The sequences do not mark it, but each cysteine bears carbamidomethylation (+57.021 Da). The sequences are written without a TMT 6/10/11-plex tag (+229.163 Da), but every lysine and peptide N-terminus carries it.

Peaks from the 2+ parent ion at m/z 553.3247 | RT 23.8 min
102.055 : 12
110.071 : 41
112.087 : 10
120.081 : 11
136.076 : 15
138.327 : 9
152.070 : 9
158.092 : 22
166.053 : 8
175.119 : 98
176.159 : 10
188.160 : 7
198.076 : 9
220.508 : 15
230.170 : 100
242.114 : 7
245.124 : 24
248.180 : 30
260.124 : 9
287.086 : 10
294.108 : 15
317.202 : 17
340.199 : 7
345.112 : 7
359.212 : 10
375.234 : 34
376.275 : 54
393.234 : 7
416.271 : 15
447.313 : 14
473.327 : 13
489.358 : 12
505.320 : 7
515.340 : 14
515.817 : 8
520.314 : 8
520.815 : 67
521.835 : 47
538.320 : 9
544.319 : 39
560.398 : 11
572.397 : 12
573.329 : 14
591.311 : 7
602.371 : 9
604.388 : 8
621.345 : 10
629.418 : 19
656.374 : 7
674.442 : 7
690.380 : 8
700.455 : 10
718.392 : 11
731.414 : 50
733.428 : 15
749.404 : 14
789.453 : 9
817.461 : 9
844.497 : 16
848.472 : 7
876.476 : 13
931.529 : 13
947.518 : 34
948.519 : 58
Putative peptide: SVVSELSR [confident, 99%]
Chemical formula: C44[13C]4H85N12[15N]O16; Precursor error: +0.6 ppm; Matched intensity: 40%; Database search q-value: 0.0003; Protein: Type IV pilus assembly protein PilM (DQK91_13395, A0A6P1ZGK6); Position in protein: 538-545; Organism: Oceanidesulfovibrio marinus; Observed mass: 1104.635 Da; Peptide ends: one end was not made by the enzyme
Identified fragments:
m/z 175.119: y1
m/z 375.234: y3
m/z 591.311: y5
m/z 690.380: y6
m/z 789.453: y7
m/z 317.202: b1
m/z 416.271: b2
m/z 515.340: b3
m/z 602.371: b4
m/z 731.414: b5
m/z 844.497: b6
m/z 931.529: b7
m/z 158.092: y1-NH3
m/z 245.124: y2-NH3
m/z 544.319: precursor-H2O 2+
m/z 102.055: imm. E
m/z 112.087: imm. R-NH3
m/z 230.170: cleaved tag

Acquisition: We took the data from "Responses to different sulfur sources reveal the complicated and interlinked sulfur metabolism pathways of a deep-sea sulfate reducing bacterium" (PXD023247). Species: Oceanidesulfovibrio marinus. The sample: run type: fraction series; strain: CS1; material: cells. The peptides result from digestion with trypsin. MS instrument: Q Exactive Plus | fragmentation: HCD.